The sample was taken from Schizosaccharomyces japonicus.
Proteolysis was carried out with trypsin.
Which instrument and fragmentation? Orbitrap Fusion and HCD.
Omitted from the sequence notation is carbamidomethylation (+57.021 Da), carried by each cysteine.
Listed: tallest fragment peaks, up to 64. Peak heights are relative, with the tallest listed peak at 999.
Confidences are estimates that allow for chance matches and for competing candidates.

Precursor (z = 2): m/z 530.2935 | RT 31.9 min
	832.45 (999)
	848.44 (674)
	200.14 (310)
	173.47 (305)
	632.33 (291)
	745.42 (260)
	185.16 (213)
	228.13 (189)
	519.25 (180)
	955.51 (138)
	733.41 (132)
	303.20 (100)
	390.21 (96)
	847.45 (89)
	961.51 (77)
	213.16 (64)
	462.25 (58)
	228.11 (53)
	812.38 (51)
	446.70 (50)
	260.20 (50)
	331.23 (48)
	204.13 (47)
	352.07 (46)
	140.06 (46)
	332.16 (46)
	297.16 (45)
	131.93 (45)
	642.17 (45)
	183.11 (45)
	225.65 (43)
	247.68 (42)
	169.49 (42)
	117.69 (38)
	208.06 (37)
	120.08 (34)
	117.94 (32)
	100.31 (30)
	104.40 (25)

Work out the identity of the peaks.
390.21 is y(3) +QSR | 519.25 is y(4) +E | 632.33 is y(5) +I | 745.42 is y(6) +L | 832.45 is y(7) +S | 228.13 is b(2) +NL | 297.16 is b(3)-H2O | 200.14 is a(2)

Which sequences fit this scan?
1) NLSLIEQSR 99%

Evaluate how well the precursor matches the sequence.
Since the calculated m/z is 530.2933, the error works out to +0.4 ppm.

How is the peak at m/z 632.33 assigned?
Peak at m/z 632.33, assigned y(5): the last 5 residues (IEQSR), charge 1+.

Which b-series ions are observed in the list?
b2.

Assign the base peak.
mz=832.45; ion=y(7); description=the last 7 residues (SLIEQSR), charge 1+